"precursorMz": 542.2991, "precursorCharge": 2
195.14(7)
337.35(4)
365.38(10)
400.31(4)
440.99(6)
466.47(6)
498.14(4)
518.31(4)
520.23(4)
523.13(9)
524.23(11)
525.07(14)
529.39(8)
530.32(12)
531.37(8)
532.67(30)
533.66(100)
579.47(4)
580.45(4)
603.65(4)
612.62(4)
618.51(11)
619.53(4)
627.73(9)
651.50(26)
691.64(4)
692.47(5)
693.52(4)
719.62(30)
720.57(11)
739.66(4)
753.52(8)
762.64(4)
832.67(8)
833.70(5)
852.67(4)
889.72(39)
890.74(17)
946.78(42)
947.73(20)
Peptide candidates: {"HGGLTSSVLGR": "99%"}
Chemical formula: C45H78N16O15
Calculated monoisotopic mass: 1082.5833 Da
Mass error: +0.4 ppm
Explained intensity: 63%
Bond coverage: 7 of 10
Measured neutral mass: 1082.584 Da
Residues whose order the peaks leave open: S6-V8, G10-R11
Matched peaks: b2 195.14 | a4 337.35 | b4 365.38 | b5 466.47 | precursor-18^2+ 533.66 | y6 618.51 | y6 isotope 619.53 | y7 719.62 | y7 isotope 720.57 | b8 739.66 | y8 832.67 | y8 isotope 833.70 | b9 852.67 | y9 889.72 | y9 isotope 890.74 | y10 946.78 | y10 isotope 947.73

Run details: The origin of the sample is Selaginella moellendorffii. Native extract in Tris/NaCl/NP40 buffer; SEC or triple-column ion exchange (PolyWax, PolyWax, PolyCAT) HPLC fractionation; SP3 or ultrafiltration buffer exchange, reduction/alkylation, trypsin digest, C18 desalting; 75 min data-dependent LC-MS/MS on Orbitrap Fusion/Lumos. Sample details: run type: fraction series; material: green tissue; extract: native protein extract, size exclusion chromatography; fraction: SEC fraction 23. enzyme=trypsin. Mass spectrometer: Orbitrap Fusion Lumos. The fragment scans are low resolution (about ±0.5 m/z).